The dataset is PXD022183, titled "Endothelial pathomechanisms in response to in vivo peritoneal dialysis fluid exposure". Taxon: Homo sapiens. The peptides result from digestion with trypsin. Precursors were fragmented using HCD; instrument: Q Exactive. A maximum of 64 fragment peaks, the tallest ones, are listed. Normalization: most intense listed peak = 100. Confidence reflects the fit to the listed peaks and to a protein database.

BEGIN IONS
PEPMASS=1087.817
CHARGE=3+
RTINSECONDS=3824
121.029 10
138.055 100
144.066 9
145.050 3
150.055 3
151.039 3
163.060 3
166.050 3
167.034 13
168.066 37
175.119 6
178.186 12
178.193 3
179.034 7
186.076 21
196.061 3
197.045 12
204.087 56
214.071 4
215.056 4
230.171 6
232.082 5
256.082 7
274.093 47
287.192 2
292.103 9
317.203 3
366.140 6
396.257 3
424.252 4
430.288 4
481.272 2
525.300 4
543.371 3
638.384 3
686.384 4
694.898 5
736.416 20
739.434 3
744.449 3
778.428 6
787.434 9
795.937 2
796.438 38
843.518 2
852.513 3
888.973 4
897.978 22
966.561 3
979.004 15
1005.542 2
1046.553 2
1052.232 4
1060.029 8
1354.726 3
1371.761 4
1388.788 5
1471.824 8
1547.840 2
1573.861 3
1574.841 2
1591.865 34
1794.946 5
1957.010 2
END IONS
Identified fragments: 175.119 y1 +R, 287.192 b1 +(tmt)-G, 424.252 b2 +H, 525.300 b3 +T, 638.384 b4 +L, 739.434 b5 +T, 852.513 b6 +L, 966.561 b7 +N, 396.257 a2, 138.055 HexNAc fragment, 144.066 HexNAc fragment, 168.066 HexNAc-2H2O, 186.076 HexNAc-H2O, 204.087 HexNAc, 274.093 NeuAc-H2O, 292.103 NeuAc, 366.140 HexHexNAc, 694.898 Y0²⁺, 796.438 Y1²⁺, 897.978 Y2²⁺, 979.004 Y3²⁺, 1060.029 Y4²⁺, 1388.788 Y0, 1591.865 Y1, 1794.946 Y2, 1957.010 Y3, 230.171 intact tag
Top hit: (tmt)-GHTLTLN(HexNAc3Hex6NeuAc1)FTR
Assignment confidence: 90%
Lower-ranked matches: nothing close
Monoisotopic mass: 3260.4280 Da
Intensity explained: 71%
Bonds covered: 8 of 9
Taxon: Homo sapiens
Residues the ladder does not order: F8-T9